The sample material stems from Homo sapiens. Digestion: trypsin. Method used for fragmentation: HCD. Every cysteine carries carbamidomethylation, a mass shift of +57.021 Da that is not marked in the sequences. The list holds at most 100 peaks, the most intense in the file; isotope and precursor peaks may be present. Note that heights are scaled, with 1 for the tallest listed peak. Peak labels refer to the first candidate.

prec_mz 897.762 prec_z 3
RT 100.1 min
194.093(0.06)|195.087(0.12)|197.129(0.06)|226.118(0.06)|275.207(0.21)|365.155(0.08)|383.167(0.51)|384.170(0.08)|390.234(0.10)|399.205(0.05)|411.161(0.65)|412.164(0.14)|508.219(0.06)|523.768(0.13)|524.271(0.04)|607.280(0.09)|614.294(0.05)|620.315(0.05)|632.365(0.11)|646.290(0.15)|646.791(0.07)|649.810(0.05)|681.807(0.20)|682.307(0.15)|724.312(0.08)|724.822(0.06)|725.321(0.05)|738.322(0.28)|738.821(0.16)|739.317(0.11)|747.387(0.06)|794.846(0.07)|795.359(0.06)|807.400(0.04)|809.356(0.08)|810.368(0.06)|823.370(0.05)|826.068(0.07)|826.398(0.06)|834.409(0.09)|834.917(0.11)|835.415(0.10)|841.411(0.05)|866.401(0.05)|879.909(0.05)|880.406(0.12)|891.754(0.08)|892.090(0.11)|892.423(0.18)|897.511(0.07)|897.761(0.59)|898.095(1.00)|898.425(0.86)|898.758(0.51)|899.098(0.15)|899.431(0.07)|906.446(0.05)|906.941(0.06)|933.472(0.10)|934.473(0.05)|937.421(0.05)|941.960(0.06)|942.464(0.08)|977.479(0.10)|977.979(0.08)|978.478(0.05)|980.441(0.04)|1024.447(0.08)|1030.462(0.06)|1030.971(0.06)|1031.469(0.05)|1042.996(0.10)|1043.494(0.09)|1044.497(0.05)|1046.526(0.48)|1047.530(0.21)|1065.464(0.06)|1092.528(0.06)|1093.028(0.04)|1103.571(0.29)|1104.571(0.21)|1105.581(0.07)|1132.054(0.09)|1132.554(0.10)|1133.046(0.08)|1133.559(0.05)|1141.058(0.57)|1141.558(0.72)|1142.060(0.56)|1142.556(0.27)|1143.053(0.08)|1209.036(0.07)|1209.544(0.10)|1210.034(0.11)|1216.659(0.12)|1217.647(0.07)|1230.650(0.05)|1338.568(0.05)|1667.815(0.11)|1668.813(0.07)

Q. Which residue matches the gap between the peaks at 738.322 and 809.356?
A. The observed gap, 71.034, agrees with the residue mass of alanine (A), 71.037.

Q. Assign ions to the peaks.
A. y2 = 275.207, y3 = 390.234, y5 = 632.365, y6 = 747.387, y7 = 933.472, y9 = 1103.571, y10 = 1216.659, y14 = 1667.815, y14^2 = 834.409, y16^2 = 906.446, y17^2 = 941.960, y18^2 = 977.479, y19^2 = 1042.996, y20^2 = 1092.528, y21^2 = 1141.058, b4 = 411.161, b5 = 508.219, b6 = 607.280, b7 = 738.322, b8 = 809.356, b9 = 880.406, b10 = 937.421, b11 = 1024.447, b14 = 1338.568, b16^2 = 794.846, b17^2 = 823.370, b18^2 = 879.909, b20^2 = 1030.462, b23^2 = 1209.036, y21-H2O^2 = 1132.054, a4 = 383.167, precursor-H2O^3 = 891.754, precursor^3 = 897.761, int. GH = 195.087, int. PV = 197.129, int. PVMA = 399.205, a4+i = 384.170, b4+i = 412.164, y14^2+i = 834.917, y14^2+2i = 835.415, precursor-H2O^3+i = 892.090, precursor-H2O^3+2i = 892.423, precursor^3+i = 898.095, precursor^3+2i = 898.425, precursor^3+3i = 898.758, y16^2+i = 906.941, y7+i = 934.473, y17^2+i = 942.464, y18^2+i = 977.979, y18^2+2i = 978.478, b20^2+i = 1030.971, b20^2+2i = 1031.469, y19^2+i = 1043.494, y20^2+i = 1093.028, y9+i = 1104.571, y9+2i = 1105.581, y21-H2O^2+i = 1132.554, y21-H2O^2+2i = 1133.046, y21^2+i = 1141.558, y21^2+2i = 1142.060, y21^2+3i = 1142.556, b23^2+i = 1209.544, y14+i = 1668.813

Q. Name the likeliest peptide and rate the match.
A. TDGHPVMAAGSPCGHIGLWDLEDKK - very strong

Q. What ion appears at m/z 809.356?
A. Peak at m/z 809.356, assigned b8: the first 8 residues (TDGHPVMA), charge 1+.